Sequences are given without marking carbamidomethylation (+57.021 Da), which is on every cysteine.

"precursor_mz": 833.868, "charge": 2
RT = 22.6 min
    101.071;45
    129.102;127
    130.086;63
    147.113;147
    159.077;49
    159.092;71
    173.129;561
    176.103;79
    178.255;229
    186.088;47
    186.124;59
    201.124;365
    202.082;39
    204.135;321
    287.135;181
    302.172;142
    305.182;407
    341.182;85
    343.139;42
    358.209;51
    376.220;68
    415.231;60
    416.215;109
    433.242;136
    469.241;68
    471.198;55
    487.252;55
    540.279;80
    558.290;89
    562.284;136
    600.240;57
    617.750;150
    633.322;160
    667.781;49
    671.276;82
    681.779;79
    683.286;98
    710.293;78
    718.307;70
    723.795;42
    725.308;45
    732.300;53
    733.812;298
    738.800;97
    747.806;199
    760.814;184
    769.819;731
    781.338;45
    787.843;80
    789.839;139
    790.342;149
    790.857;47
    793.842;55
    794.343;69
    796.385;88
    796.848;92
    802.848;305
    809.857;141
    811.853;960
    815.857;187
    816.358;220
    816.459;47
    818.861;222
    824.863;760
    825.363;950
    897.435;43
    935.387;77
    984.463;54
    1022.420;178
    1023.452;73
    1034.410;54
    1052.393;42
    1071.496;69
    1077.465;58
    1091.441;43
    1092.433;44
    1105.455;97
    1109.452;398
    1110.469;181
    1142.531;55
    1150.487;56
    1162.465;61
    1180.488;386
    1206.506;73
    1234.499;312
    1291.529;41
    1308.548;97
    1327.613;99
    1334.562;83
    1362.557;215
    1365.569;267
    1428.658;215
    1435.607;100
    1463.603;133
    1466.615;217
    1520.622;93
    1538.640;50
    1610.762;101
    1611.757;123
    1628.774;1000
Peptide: none found
Neutral mass: 1665.721 Da

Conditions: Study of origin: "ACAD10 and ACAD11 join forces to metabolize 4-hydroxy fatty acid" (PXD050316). The sample was obtained from Homo sapiens. The sample: material: cell lysate affinity pull-down; extract: anti-HA pull-down. Digestion: trypsin. The peptide ions were fragmented by HCD; the mass spectrometer was Orbitrap Fusion Lumos.